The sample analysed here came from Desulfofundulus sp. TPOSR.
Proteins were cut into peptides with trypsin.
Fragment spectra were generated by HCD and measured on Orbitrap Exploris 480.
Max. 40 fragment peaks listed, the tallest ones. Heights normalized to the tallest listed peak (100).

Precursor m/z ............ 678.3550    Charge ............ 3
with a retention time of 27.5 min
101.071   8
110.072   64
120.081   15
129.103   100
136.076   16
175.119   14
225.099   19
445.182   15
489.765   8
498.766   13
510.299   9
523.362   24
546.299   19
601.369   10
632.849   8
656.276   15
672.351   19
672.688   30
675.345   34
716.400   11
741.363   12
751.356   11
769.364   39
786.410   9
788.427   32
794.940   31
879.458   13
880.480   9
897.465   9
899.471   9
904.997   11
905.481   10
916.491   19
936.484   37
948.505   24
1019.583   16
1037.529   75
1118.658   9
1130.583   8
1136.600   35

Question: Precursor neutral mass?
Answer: It comes to 2032.043 Da, via (m/z − 1.00728) × 3.

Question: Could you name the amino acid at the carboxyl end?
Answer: Residue: arginine (R).

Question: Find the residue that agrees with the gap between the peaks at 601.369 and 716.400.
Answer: gap=115.031; residue=aspartate (D); residue mass=115.027

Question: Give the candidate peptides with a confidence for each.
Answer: {"HSGYPGGLKVTGYDELLAR": "99%"}

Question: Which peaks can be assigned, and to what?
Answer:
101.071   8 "none"
110.072   64 "imm. H"
120.081   15 "none"
129.103   100 "none"
136.076   16 "imm. Y"
175.119   14 "y1+"
225.099   19 "b2+"
445.182   15 "b4+"
489.765   8 "b10-H2O++"
498.766   13 "b10++"
510.299   9 "none"
523.362   24 "none"
546.299   19 "none"
601.369   10 "y5+"
632.849   8 "y11++"
656.276   15 "b7+"
672.351   19 "parent-H2O+++"
672.688   30 "parent-NH3+++"
675.345   34 "none"
716.400   11 "y6+"
741.363   12 "none"
751.356   11 "b8-H2O+"
769.364   39 "b8+"
786.410   9 "none"
788.427   32 "none"
794.940   31 "y15++"
879.458   13 "y7+"
880.480   9 "none"
897.465   9 "b9+"
899.471   9 "none"
904.997   11 "y17++"
905.481   10 "none"
916.491   19 "none"
936.484   37 "y8+"
948.505   24 "y18++"
1019.583   16 "none"
1037.529   75 "y9+"
1118.658   9 "none"
1130.583   8 "none"
1136.600   35 "y10+"

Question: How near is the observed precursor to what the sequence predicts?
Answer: The error is +2.6 ppm, given a calculated m/z of 678.3532.

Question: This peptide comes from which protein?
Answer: Large ribosomal subunit protein uL13 (rplM, A0A1M6GB11, Desulfofundulus thermosubterraneus), residues 78 to 96.

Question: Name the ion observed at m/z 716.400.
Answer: m/z 716.400 is assigned as y6+, that is, the last 6 residues (DELLAR), charge 1+.